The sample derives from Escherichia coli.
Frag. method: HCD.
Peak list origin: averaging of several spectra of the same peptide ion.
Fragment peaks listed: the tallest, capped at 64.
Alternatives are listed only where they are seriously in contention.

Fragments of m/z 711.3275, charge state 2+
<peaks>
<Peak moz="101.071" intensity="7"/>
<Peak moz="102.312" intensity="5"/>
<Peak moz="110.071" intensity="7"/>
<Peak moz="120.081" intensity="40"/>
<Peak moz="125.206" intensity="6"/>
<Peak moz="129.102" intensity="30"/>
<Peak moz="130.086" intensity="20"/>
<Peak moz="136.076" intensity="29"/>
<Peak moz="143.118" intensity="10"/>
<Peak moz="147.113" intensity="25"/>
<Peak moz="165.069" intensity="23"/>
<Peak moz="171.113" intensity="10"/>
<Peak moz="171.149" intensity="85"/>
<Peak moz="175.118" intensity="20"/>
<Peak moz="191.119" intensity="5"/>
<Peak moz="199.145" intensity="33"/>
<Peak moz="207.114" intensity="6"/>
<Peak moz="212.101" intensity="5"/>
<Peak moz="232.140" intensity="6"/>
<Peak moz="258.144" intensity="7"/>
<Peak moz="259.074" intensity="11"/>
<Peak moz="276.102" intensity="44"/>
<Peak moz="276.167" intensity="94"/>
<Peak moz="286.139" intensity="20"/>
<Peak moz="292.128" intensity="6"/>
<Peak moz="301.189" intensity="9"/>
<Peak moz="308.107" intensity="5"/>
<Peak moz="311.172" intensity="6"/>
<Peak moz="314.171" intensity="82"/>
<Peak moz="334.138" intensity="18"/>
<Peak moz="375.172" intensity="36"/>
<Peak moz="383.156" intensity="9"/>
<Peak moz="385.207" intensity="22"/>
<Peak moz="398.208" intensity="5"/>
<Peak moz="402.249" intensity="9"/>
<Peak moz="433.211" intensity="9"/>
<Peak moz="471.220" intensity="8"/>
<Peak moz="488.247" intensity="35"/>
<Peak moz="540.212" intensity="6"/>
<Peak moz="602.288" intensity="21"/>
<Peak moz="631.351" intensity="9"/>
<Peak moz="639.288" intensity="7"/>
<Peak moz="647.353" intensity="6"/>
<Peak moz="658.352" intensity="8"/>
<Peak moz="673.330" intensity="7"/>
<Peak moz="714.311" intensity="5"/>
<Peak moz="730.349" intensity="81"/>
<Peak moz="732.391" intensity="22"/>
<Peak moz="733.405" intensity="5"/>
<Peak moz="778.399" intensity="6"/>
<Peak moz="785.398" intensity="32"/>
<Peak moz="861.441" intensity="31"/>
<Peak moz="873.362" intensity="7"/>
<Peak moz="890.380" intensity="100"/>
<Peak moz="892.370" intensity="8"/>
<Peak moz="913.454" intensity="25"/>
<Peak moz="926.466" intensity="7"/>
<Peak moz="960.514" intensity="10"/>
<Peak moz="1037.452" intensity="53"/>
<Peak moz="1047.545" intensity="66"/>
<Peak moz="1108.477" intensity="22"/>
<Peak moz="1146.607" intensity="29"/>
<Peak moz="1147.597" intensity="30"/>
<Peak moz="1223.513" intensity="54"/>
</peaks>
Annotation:
175.118	y1
276.167	y2
488.247	y4
602.288	y5
673.330	y6
730.349	y7
890.380	y8
1037.452	y9
1108.477	y10
1223.513	y11
199.145	b2
314.171	b3
385.207	b4
471.220	y4-NH3
873.362	y8-NH3
171.149	a2
212.101	internal-NP
286.139	internal-VDA
308.107	internal-FC(+57.02)
334.138	internal-DAF
433.211	internal-VDAF
120.081	F immonium
Peptide call: VVDAFC(+57.02)GANPDTR
Assignment confidence: firm
Chemical formula: C59H92N18O21S
Matched intensity: 56%
Bond coverage: 10 of 12
Protein match: Phosphoenolpyruvate carboxykinase (ATP) (pckA, P22259)
Protein's organism: Escherichia coli